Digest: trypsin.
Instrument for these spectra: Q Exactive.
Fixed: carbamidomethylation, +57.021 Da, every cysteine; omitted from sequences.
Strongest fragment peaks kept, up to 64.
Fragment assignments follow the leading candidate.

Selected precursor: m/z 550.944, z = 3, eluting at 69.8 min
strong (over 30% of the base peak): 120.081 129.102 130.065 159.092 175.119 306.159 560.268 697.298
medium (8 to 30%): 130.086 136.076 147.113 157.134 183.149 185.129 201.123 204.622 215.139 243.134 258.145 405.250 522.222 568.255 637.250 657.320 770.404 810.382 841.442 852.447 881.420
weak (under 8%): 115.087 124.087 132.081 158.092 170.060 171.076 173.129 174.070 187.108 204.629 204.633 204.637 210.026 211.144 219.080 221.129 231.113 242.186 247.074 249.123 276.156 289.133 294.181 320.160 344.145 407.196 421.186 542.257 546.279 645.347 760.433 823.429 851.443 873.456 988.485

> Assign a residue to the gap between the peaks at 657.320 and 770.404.
The gap is 113.084, which matches leucine or isoleucine (L/I), residue mass 113.084.

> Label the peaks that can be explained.
120.08 -> b3-H2O++, 157.13 -> LA-CO internal, 158.09 -> y1-NH3, 175.12 -> y1, 183.15 -> PL-CO internal, 185.13 -> LA internal, 211.14 -> PL internal, 215.14 -> IE-CO internal, 219.08 -> DM-CO internal, 243.13 -> IE internal, 247.07 -> DM internal, 289.13 -> y2-NH3, 306.16 -> y2, 320.16 -> b7-H2O++, 421.19 -> y3, 542.26 -> b6-H2O, 546.28 -> y9++, 560.27 -> b6, 568.26 -> y4, 657.32 -> b7, 697.30 -> y5, 770.40 -> b8, 810.38 -> y6, 823.43 -> b9-H2O, 841.44 -> b9, 881.42 -> y7

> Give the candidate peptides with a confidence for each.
{"KAGSSEPLAIEFDMR": 0.99}

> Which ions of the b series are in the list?
b6, b7, b8 and b9.